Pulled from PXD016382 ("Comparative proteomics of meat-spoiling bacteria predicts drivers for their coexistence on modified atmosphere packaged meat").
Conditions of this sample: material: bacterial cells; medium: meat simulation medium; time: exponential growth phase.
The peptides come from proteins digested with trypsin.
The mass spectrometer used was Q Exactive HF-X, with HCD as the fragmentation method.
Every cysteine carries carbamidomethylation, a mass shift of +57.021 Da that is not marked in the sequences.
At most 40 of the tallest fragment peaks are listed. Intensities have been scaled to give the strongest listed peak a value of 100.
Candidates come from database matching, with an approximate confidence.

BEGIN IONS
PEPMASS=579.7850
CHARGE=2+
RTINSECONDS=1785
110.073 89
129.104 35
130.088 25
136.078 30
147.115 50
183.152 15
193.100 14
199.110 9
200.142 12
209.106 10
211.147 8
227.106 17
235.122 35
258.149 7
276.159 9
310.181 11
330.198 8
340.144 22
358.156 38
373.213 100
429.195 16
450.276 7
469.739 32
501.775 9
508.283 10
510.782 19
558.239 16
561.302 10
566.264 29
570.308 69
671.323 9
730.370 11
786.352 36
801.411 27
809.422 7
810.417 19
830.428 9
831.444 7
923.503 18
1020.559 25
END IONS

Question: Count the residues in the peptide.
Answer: 10 amino acid residues.

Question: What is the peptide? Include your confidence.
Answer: GYHAEIDPEK (firm)

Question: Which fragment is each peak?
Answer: 110.07 immonium H; 129.10 y1-H2O; 130.09 y1-NH3; 136.08 immonium Y; 147.12 y1; 193.10 a2; 199.11 internal-PE-CO; 209.11 internal-HA; 227.11 internal-PE; 258.15 y2-H2O; 276.16 y2; 340.14 b3-H2O; 358.16 b3; 373.21 y3; 429.20 b4; 469.74 y8²⁺; 558.24 b5; 671.32 b6; 730.37 y6; 786.35 b7; 801.41 y7

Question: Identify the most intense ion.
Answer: The ion y3 gives the peak at m/z 373.213; it corresponds to the last 3 residues (PEK), charge 1+.